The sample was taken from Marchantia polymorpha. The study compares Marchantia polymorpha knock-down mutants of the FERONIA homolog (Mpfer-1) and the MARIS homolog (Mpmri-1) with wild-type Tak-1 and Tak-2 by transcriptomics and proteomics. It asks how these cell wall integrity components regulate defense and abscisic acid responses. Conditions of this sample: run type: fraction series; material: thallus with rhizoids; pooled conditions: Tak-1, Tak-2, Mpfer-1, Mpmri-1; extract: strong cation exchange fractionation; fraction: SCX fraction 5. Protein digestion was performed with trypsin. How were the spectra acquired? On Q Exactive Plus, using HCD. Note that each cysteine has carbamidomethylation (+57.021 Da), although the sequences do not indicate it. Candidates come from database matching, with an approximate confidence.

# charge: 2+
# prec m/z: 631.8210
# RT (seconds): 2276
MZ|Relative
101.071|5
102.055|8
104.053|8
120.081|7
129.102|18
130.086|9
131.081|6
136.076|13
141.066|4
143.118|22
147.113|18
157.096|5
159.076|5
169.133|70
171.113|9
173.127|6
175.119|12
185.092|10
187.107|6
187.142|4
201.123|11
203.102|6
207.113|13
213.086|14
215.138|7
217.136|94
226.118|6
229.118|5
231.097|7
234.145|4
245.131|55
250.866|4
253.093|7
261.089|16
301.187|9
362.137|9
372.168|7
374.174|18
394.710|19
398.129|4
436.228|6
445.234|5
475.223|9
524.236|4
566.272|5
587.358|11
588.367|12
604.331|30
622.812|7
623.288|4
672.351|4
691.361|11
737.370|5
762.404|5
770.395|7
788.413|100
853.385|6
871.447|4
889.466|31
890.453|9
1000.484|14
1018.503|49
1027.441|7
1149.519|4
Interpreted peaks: y1+ 147.113, y6+ 604.331, y7+ 691.361, y8+ 788.413, y8++ 394.710, y9+ 889.466, y9++ 445.234, y10+ 1018.503, b2+ 245.131, b3+ 374.174, b4+ 475.223, y1-H2O+ 129.102, y1-NH3+ 130.086, y2-NH3+ 201.123, y9-H2O+ 871.447, y9-H2O++ 436.228, y10-H2O+ 1000.484, y11-H2O++ 566.272, a2+ 217.136, parent-H2O++ 622.812, int(SA-CO) 131.081, int(SA-H2O) 141.066, int(PS-CO) 157.096, int(SA) 159.076, int(PS) 185.092, int(TT) 203.102, int(ET-H2O) 213.086, int(ET) 231.097, int(ME) 261.089, int(MET) 362.137, immonium E 102.055, immonium M 104.053
Candidate sequences:
* LMETPSPTTSAK | 99%
PTMs: none; Elemental formula: C53H91N13O20S; Calculated mass: 1261.6224 Da; Precursor mass error: +4.0 ppm; Matched intensity: 67%; Bonds covered: 6 of 11; Protein match: 3,4-dihydroxy-2-butanone kinase (AXG93_3415s1380, A0A176WEB1); Residues: 469-480; Neutral mass: 1261.627 Da; Order not shown by the fragments: L1-M2, P7-A11